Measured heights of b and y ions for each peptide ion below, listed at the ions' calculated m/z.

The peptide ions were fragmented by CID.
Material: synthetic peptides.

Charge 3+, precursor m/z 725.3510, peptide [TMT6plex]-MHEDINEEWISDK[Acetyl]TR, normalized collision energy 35
276.167 30 y2
314.160 10 b3^2
361.211 10 b1
371.673 90 b4^2
381.211 10 y6^2
428.215 40 b5^2
446.272 90 y3
474.251 60 y7^2
485.237 180 b6^2
498.270 30 b2
538.772 20 y8^2
549.758 190 b7^2
561.299 140 y4
603.293 70 y9^2
614.279 999 b8^2
627.312 40 b3
648.331 809 y5
660.315 50 y10^2
707.319 839 b9^2
716.857 50 y11^2
742.339 60 b4
761.415 420 y6
763.861 390 b10^2
807.377 110 b11^2
855.423 100 b5
864.890 70 b12^2
907.421 30 y14^2
947.495 270 y7
949.943 70 b13^2
969.466 50 b6
1000.467 140 b14^2
1076.537 80 y8
1098.509 30 b7
1205.580 20 y9
1227.551 100 b8
1319.623 20 y10

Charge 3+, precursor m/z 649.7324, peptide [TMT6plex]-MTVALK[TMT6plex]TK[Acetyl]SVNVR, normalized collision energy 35
274.187 50 y2
287.669 20 y5^2
361.211 240 b1
372.722 140 y6^2
388.230 90 y3
423.246 30 y7^2
462.258 190 b2
487.299 140 y4
551.857 789 b6^2
561.327 270 b3
574.331 360 y5
602.380 619 b7^2
632.364 500 b4
658.417 200 y9^2
687.433 529 b8^2
693.935 500 y10^2
730.949 230 b9^2
743.469 370 y11^2
744.436 420 y6
745.448 400 b5
780.483 330 b10^2
793.993 999 y12^2
837.505 10 b11^2
845.484 280 y7
887.039 240 b12^2
1102.706 20 b6
1202.742 30 y8
1203.754 80 b7
1315.826 30 y9
1386.863 20 y10

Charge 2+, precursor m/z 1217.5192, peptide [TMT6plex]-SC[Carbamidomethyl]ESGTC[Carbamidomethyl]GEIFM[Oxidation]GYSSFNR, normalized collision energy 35
436.230 37 y3
477.233 185 b2
523.262 148 y4
606.275 666 b3
610.294 296 y5
619.287 74 y10^2
683.808 37 y11^2
693.307 333 b4
750.329 222 b5
773.358 185 y6
830.379 666 y7
842.858 74 y14^2
851.377 333 b6
871.369 74 y15^2
914.885 259 y16^2
977.415 222 y8
979.406 74 y17^2
1011.407 481 b7
1059.422 74 y18^2
1068.429 222 b8
1124.483 444 y9
1197.471 777 b9
1237.567 222 y10
1310.555 999 b10
1366.610 74 y11
1423.631 185 y12
1457.624 740 b11
1583.662 185 y13
1604.659 185 b12
1661.681 37 b13
1684.709 74 y14
1741.731 111 y15
1824.744 148 b14
1828.763 222 y16
1911.776 74 b15
1957.806 37 y17

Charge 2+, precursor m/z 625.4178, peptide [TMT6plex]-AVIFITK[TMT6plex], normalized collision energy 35
301.207 579 b1
376.276 270 y1
400.276 799 b2
477.323 649 y2
513.360 729 b3
590.407 440 y3
660.428 500 b4
737.476 999 y4
773.512 400 b5
850.560 849 y5
874.560 140 b6
949.628 440 y6

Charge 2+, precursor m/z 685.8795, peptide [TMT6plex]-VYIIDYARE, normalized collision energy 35
329.239 130 b1
375.199 10 y3
492.302 120 b2
521.764 30 y8^2
538.262 969 y4
605.386 150 b3
612.353 280 b8^2
653.289 110 y5
718.470 100 b4
766.373 70 y6
833.497 999 b5
879.457 80 y7
996.560 60 b6
1042.520 260 y8
1067.597 60 b7

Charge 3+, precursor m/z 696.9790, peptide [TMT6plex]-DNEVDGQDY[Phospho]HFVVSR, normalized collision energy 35
230.648 40 y4^2
262.151 90 y2
345.197 50 b1
361.219 180 y3
372.711 50 y6^2
459.240 40 b2
460.288 200 y4
588.283 200 b3
607.356 360 y5
615.769 20 y9^2
644.280 999 y10^2
687.351 190 b4
701.793 10 y11^2
741.790 220 b10^2
744.415 150 y6
751.327 60 y12^2
802.378 669 b5
815.849 260 y13^2
859.399 70 b6
864.859 310 b12^2
872.870 40 y14^2
914.393 210 b13^2
957.909 30 b14^2
987.458 120 b7
1102.472 200 y8
1287.552 20 y10
1345.515 50 b9
1402.579 10 y11

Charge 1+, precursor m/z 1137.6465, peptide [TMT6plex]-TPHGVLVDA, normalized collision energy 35
331.218 20 b1
417.234 10 y4
565.330 80 b3
622.351 110 b4
710.383 30 y7
721.419 280 b5
807.436 370 y8
834.503 340 b6
933.572 440 b7
1048.599 999 b8

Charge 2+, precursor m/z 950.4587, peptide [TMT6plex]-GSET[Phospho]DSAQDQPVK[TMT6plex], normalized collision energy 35
287.192 20 b1
374.224 30 b2
376.276 340 y1
475.344 70 y2
503.266 140 b3
572.397 619 y3
684.280 280 b4
699.329 40 y10^2
700.456 999 y4
799.307 539 b5
815.482 200 y5
886.339 210 b6
957.376 10 b7
1014.578 140 y7
1085.435 160 b8
1101.610 879 y8
1200.462 979 b9
1216.637 470 y9
1328.521 280 b10
1397.651 20 y10
1524.642 140 b12
1613.726 10 y12

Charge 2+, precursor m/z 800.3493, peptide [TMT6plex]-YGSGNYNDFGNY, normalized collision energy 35
296.124 80 y2
353.146 200 y3
393.234 120 b1
450.255 40 b2
500.214 280 y4
537.287 120 b3
594.308 120 b4
615.241 480 y5
708.351 999 b5
729.284 200 y6
871.415 480 b6
892.347 80 y7
985.458 400 b7
1006.390 80 y8
1063.412 40 y9
1100.485 839 b8
1207.465 80 y11
1247.553 799 b9
1304.574 240 b10

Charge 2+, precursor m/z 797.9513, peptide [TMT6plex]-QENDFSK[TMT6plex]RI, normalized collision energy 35
288.203 10 y2
358.229 110 b1
440.284 50 y5^2
487.271 150 b2
497.798 30 y6^2
554.819 70 y7^2
601.314 80 b3
619.341 90 y8^2
645.461 30 y3
654.353 60 b7^2
716.341 999 b4
732.493 759 y4
863.410 80 b5
879.561 829 y5
950.442 10 b6
994.588 50 y6
1108.631 130 y7
1237.674 60 y8
1307.700 20 b7